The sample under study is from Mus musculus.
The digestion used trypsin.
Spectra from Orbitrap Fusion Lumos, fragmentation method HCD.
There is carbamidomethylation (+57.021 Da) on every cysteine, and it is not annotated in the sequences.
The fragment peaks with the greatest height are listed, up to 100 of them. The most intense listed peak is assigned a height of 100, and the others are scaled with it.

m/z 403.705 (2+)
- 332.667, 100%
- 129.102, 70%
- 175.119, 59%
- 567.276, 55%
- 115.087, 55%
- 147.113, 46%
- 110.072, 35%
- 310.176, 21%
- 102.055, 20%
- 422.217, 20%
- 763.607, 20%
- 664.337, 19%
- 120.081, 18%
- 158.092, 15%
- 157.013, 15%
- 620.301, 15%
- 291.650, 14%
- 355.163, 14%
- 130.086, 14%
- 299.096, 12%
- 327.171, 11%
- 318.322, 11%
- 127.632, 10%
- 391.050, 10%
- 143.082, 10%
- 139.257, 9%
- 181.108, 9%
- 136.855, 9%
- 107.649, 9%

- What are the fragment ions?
  147.113 (y1), 310.176 (y2), 567.276 (y5), 332.667 (y6++), 143.082 (b2), 129.102 (y1-H2O), 130.086 (y1-NH3), 115.087 (a2), 355.163 (internal PGAE), 102.055 (immonium E)

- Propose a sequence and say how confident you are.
  AAPGAEYK (confident, 98%)

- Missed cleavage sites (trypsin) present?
  None were missed.

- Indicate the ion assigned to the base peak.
  Peak m/z 332.667 -> y6++: the last 6 residues (PGAEYK), charge 2+.

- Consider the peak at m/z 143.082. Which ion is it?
  The ion b2 gives the peak at m/z 143.082; it corresponds to the first 2 residues (AA), charge 1+.